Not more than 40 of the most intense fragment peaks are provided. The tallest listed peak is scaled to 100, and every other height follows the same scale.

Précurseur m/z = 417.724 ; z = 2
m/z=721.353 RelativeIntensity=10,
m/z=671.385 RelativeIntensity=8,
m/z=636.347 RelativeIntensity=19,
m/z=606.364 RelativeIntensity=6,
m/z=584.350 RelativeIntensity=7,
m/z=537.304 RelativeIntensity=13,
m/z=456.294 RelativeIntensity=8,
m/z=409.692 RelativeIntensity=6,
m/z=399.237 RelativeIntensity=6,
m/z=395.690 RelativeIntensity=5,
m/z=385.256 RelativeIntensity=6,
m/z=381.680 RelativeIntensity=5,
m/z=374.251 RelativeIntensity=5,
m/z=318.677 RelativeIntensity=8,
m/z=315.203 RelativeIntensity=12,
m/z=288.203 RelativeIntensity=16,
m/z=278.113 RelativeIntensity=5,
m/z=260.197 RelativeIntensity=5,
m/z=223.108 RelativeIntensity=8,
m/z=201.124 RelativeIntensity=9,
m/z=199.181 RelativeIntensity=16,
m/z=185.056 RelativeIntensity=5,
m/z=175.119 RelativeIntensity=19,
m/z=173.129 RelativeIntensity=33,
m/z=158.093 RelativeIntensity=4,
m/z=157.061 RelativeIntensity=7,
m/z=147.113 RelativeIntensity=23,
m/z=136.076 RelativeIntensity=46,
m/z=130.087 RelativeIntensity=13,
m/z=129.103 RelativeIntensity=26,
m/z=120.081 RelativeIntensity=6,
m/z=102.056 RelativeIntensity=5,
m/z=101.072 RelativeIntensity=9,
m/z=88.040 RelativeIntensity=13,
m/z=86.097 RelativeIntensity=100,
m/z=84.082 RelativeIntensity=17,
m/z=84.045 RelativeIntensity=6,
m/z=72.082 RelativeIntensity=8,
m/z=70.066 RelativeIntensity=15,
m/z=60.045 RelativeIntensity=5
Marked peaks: y(1) +K 147.11; y(6) 721.35; y(1)-H2O 129.10; y(1)-NH3 130.09; immonium E-H2O 84.05; immonium K-NH3 84.08; immonium L/I 86.10; immonium Q 101.07; immonium E 102.06
Best candidate: LGIM(ox)EQK (confidence 65%)
Precursor neutral mass: 833.433 Da

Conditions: Species sampled: Saccharomyces cerevisiae. Experimental condition: treatment: anti-FLAG pull-down (bait Xrn1-FLAG); extract: SDS-PAGE in-gel tryptic digest. Proteolysis: trypsin. Instrument: Q Exactive, HCD.